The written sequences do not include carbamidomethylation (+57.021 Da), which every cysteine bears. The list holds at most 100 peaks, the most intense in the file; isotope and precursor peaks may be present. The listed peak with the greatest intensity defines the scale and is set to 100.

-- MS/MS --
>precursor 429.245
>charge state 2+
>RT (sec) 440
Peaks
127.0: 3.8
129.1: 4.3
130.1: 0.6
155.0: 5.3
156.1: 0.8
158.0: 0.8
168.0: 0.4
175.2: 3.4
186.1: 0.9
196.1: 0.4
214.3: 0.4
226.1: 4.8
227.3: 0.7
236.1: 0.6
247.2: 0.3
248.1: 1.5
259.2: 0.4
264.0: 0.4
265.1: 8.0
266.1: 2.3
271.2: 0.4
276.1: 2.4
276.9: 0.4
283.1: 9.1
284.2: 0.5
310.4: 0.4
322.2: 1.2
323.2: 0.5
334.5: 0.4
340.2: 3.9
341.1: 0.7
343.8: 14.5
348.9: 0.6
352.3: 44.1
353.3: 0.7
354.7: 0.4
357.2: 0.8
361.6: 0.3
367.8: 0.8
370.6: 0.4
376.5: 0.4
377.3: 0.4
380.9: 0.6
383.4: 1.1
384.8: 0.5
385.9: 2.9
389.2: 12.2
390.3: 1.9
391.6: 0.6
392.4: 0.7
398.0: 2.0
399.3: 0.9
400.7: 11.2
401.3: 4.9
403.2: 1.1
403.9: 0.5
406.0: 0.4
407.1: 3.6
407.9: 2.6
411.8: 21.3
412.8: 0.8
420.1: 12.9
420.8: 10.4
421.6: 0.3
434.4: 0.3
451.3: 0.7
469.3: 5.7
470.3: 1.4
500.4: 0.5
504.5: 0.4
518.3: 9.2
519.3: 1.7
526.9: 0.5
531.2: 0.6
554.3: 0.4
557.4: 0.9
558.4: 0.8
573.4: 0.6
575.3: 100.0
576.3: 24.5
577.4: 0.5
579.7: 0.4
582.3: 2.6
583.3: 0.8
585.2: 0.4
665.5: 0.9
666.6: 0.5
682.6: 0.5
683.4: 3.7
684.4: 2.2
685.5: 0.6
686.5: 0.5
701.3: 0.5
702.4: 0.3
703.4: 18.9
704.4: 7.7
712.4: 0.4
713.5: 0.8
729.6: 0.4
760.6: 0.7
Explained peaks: y5 575.3, y6++ 352.3, y5 iso1 576.3, y6 703.4, precursor-H2O++ 420.1, y3 389.2, y7++ 400.7, y4 518.3, b3 283.1, b3-H2O 265.1, y6 iso1 704.4, b5 469.3, b2 155.0, b4 340.2, a2 127.0, b7 683.4, y1 175.2, b6 582.3, y2 276.1, y3 iso1 390.3, y4 iso1 519.3, b5 iso1 470.3, b6 iso1 583.3
Sequence: GPKGELTR
Est. probability: 99%
PTMs: none
Elemental formula: C36H64N12O12
Monoisotopic mass: 856.4767 Da
Backbone bonds with an ion: 7 of 7
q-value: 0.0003
Source protein: Large ribosomal subunit protein uL6 (rplF, P46898)
Neutral mass: 856.475 Da
Residues whose order the peaks leave open: none

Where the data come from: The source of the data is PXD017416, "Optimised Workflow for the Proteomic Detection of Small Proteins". Source organism: Bacillus subtilis subsp. subtilis str. 168. The sample: strain: 168 trp+; material: cells (intracellular proteins); extract: Arg-C digest; method: LTQ Orbitrap Elite, CID. Fragment ions were generated by CID. Fragment m/z values are accurate only to about 0.5.